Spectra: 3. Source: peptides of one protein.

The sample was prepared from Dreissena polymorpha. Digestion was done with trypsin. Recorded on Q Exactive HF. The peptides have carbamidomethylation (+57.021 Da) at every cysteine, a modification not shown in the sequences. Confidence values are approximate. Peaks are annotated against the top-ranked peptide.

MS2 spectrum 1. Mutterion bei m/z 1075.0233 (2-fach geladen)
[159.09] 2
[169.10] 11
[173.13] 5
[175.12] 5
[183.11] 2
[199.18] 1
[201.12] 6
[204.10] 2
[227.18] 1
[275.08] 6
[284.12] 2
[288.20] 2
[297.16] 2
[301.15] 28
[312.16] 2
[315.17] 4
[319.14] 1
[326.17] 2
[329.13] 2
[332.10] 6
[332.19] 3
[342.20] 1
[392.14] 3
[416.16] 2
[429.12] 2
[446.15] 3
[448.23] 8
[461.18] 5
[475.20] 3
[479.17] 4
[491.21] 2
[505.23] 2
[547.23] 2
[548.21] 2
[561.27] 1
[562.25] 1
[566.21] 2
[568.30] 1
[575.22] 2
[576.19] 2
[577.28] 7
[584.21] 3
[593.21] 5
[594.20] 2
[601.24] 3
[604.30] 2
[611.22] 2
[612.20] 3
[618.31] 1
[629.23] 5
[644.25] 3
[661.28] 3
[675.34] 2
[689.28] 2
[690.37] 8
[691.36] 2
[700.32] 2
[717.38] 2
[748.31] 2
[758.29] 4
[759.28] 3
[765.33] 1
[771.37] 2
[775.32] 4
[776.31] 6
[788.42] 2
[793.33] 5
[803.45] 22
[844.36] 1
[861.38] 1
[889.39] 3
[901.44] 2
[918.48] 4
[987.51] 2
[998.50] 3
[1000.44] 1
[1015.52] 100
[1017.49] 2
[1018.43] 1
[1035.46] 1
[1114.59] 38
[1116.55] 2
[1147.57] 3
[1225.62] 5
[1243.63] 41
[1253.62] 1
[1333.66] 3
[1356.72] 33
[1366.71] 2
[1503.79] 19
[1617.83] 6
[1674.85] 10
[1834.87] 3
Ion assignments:
* 173.13 = a2
* 175.12 = y1
* 183.11 = b2-H2O
* 199.18 = II-CO internal
* 201.12 = b2
* 227.18 = II internal
* 275.08 = NC internal
* 288.20 = y2
* 297.16 = b3-H2O
* 312.16 = VPD internal
* 315.17 = b3
* 319.14 = GNF internal
* 326.17 = EVP internal
* 332.10 = NCG internal
* 342.20 = LEV internal
* 446.15 = NCGN internal
* 448.23 = y3
* 475.20 = b4
* 479.17 = CGNF internal
* 568.30 = PDIIE internal
* 577.28 = y4
* 629.23 = b6-NH3
* 690.37 = y5
* 765.33 = a7
* 775.32 = b7-H2O
* 776.31 = b7-NH3
* 793.33 = b7
* 803.45 = y6
* 889.39 = b8-NH3
* 901.44 = y7-NH3
* 918.48 = y7
* 998.50 = y8-NH3
* 1015.52 = y8
* 1018.43 = b9-NH3
* 1035.46 = b9
* 1114.59 = y9
* 1225.62 = y10-H2O
* 1243.63 = y10
* 1356.72 = y11
* 1503.79 = y12
* 1617.83 = y13
* 1674.85 = y14
* 1834.87 = y15
Peptide call: SLNCGNFLEVPDIIECLR [99%]

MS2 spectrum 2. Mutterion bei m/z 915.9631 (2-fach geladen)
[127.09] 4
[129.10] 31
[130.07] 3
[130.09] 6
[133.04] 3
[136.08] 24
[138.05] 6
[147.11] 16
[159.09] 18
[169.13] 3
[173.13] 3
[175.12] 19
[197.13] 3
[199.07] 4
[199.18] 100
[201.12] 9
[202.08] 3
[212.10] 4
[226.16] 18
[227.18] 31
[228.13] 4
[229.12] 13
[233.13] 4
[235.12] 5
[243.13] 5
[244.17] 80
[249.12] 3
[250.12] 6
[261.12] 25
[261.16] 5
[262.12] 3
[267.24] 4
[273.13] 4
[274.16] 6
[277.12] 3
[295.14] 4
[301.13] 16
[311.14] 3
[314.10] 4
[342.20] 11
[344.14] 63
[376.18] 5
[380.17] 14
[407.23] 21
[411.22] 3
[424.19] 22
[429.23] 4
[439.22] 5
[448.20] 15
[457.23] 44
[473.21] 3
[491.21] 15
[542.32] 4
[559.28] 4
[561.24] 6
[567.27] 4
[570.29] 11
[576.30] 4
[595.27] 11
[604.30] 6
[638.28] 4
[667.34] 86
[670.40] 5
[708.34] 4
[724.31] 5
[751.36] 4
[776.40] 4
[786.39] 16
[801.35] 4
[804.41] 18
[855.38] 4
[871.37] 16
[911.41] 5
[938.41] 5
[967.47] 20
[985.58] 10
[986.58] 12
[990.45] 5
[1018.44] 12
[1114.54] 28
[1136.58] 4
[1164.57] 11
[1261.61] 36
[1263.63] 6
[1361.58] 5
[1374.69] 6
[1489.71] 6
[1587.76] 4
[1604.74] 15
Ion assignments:
* 129.10 = y1-H2O
* 130.09 = y1-NH3
* 136.08 = Imm-Y
* 147.11 = y1
* 199.18 = a2
* 201.12 = ID-CO internal
* 226.16 = y2-H2O
* 227.18 = b2
* 229.12 = ID internal
* 233.13 = PY-CO internal
* 235.12 = HP internal
* 244.17 = y2
* 261.12 = PY internal
* 273.13 = YH-CO internal
* 295.14 = FF internal
* 301.13 = YH internal
* 311.14 = FY internal
* 342.20 = b3
* 344.14 = IDD internal
* 376.18 = DLF internal
* 407.23 = y3
* 424.19 = PYY internal
* 439.22 = b4-H2O
* 448.20 = FYH internal
* 457.23 = b4
* 491.21 = DDLF internal
* 561.24 = YHPY internal
* 570.29 = y4
* 595.27 = FFYH internal
* 667.34 = y5
* 804.41 = y6
* 967.47 = y7
* 1114.54 = y8
* 1136.58 = a9
* 1164.57 = b9
* 1374.69 = y10
* 1489.71 = y11
* 1587.76 = b12
* 1604.74 = y12
Peptide call: LIDDLFFYHPYYPK [99%]

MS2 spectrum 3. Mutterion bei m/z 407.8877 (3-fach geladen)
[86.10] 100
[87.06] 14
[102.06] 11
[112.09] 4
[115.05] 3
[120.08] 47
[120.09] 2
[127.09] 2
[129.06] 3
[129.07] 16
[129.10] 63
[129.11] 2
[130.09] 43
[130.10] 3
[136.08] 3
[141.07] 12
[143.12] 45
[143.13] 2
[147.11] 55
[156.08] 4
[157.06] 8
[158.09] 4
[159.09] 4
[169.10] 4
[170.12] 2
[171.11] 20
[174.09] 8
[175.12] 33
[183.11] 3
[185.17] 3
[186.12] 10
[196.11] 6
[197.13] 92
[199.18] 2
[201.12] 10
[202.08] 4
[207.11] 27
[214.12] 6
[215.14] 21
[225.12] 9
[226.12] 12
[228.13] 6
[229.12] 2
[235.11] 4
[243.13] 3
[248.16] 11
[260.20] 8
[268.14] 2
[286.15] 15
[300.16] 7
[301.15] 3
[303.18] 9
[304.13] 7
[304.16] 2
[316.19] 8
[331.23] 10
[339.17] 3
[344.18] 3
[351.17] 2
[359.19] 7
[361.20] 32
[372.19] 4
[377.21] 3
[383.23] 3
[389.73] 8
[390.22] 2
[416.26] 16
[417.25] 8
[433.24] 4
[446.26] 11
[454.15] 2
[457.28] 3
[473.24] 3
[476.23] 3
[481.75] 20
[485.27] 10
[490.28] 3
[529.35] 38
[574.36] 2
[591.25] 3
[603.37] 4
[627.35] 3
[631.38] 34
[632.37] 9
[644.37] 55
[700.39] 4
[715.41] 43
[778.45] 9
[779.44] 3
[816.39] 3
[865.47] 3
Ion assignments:
* 86.10 = Imm-L/I
* 87.06 = Imm-N
* 102.06 = a1
* 120.08 = Imm-F
* 129.10 = y1-H2O
* 130.09 = y1-NH3
* 147.11 = y1
* 215.14 = a2
* 225.12 = b2-H2O
* 243.13 = b2
* 260.20 = y2
* 300.16 = DAI internal
* 301.15 = GKD internal
* 316.19 = y6^2
* 331.23 = y3
* 339.17 = b3-H2O
* 372.19 = GKDA internal
* 389.73 = y7^2
* 433.24 = y8^2
* 446.26 = y4
* 481.75 = y9-NH3^2
* 574.36 = y5
* 631.38 = y6
* 778.45 = y7
* 865.47 = y8
Peptide call: ELNSFGKDAIK [99%]

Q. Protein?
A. Carboxylic ester hydrolase (DPMN_140270, A0A9D4G7A5).

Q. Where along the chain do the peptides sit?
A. SLNCGNFLEVPDIIECLR (283-300), LIDDLFFYHPYYPK (389-402), ELNSFGKDAIK (403-413).

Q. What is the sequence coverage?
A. The peptides include 43 of the 632 residues of the protein (7%).